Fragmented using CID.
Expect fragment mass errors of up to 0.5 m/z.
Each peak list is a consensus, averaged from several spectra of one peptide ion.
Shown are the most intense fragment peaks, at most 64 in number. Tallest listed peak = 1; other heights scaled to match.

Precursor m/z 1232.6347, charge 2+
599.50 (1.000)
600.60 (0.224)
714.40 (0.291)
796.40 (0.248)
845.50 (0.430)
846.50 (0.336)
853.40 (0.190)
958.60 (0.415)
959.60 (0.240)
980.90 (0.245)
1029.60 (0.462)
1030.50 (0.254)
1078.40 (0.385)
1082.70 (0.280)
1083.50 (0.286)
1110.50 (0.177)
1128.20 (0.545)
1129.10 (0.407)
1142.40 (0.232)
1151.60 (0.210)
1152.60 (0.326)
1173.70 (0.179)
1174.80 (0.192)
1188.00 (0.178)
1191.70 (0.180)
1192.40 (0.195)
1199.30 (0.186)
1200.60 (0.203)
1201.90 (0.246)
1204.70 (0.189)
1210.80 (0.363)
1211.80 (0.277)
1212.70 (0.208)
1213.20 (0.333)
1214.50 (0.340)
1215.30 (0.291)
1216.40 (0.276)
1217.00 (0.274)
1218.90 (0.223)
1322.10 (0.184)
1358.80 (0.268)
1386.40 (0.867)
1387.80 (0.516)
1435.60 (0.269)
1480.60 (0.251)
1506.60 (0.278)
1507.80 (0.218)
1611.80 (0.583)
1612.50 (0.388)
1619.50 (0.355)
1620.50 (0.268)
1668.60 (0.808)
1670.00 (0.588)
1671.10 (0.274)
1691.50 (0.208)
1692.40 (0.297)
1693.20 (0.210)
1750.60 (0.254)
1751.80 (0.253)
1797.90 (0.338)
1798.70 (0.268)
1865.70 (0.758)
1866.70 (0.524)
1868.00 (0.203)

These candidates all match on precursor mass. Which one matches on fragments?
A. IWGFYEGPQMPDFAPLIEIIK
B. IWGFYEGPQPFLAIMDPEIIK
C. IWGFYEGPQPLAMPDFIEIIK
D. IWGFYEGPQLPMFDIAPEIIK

It is B, IWGFYEGPQPFLAIMDPEIIK.

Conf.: very strong
Peak labels: 599.50 y5+ | 714.40 y6+ | 845.50 y7+ | 958.60 y8+ | 1029.60 y9+ | 1142.40 y10+ | 1386.40 y12+ | 1611.80 y14+ | 1668.60 y15+ | 1797.90 y16+ | 980.90 y17++ | 796.40 b6+ | 853.40 b7+ | 1078.40 b9+ | 1435.60 b12+ | 1506.60 b13+ | 1750.60 b15+ | 1865.70 b16+ | 600.60 y5+ 13C | 959.60 y8+ 13C | 1030.50 y9+ 13C | 1866.70 b16+ 13C